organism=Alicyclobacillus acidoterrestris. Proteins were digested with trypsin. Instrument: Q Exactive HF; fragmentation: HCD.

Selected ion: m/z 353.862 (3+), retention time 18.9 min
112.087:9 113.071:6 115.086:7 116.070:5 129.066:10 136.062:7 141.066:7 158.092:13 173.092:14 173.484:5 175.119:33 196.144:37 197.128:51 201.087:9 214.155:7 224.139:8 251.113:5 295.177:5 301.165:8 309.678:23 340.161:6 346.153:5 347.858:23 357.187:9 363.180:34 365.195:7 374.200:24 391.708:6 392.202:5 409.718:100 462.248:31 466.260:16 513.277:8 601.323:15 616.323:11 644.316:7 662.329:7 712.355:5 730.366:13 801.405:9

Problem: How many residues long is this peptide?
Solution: The peptide has 9 residues.

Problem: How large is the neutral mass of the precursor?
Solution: The calculation (m/z − 1.00728) × 3 returns 1058.564 Da.

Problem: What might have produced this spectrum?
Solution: QLAERVGMR (99%)

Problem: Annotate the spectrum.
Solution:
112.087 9 imm R-NH3
113.071 6 n/a
115.086 7 n/a
116.070 5 n/a
129.066 10 n/a
136.062 7 n/a
141.066 7 n/a
158.092 13 y1-NH3
173.092 14 internal AE-CO
173.484 5 n/a
175.119 33 y1
196.144 37 n/a
197.128 51 n/a
201.087 9 internal AE
214.155 7 a2
224.139 8 b2-H2O
251.113 5 n/a
295.177 5 b3-H2O
301.165 8 y5-NH3 2+
309.678 23 y5 2+
340.161 6 n/a
346.153 5 y3-NH3
347.858 23 prec-H2O 3+
357.187 9 internal AER
363.180 34 y3
365.195 7 y6-H2O 2+
374.200 24 y6 2+
391.708 6 n/a
392.202 5 n/a
409.718 100 y7 2+
462.248 31 y4
466.260 16 y8 2+
513.277 8 n/a
601.323 15 y5-NH3
616.323 11 n/a
644.316 7 n/a
662.329 7 n/a
712.355 5 n/a
730.366 13 y6-NH3
801.405 9 y7-NH3

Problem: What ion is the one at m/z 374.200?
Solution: For m/z 374.200, the assignment is y6 2+: the last 6 residues (ERVGMR), charge 2+.